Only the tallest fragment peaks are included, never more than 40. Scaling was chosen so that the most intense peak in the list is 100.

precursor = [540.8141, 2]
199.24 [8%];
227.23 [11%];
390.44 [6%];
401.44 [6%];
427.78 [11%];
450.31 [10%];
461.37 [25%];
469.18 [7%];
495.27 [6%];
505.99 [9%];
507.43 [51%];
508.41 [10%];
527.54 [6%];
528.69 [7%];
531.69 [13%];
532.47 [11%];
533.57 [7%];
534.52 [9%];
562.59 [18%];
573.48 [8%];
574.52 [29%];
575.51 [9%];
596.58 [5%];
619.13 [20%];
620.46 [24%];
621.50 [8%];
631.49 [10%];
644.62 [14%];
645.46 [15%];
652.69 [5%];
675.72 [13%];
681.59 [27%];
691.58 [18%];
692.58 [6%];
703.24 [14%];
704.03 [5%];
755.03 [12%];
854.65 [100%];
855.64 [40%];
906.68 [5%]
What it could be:
1. IIYAIGFQR, almost certain
Modifications: none; Calculated mass: 1079.6128 Da; Precursor mass error: +0.8 ppm; Share of listed intensity explained: 62%; Bond coverage: 6 of 8; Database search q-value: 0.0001; Neutral mass: 1079.614 Da
Fragment ions:
mz,ion
450.31,y3
507.43,y4
620.46,y5
691.58,y6
854.65,y7
427.78,y7++
227.23,b2
390.44,b3
461.37,b4
574.52,b5
631.49,b6
906.68,b8
199.24,a2
508.41,y4 M+1
575.51,b5 M+1
621.50,y5 M+1
692.58,y6 M+1
855.64,y7 M+1

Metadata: The sample derives from Selaginella moellendorffii. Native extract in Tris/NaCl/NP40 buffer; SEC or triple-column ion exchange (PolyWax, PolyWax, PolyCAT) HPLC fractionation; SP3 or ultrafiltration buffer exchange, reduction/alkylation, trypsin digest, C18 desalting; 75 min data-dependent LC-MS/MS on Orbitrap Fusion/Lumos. Sample conditions: run type: fraction series; material: green tissue; extract: native protein extract, size exclusion chromatography; fraction: SEC fraction 26. Proteins were subjected to digestion with trypsin. Analysis was carried out on Orbitrap Fusion Lumos. The fragment scans are low resolution (about ±0.5 m/z).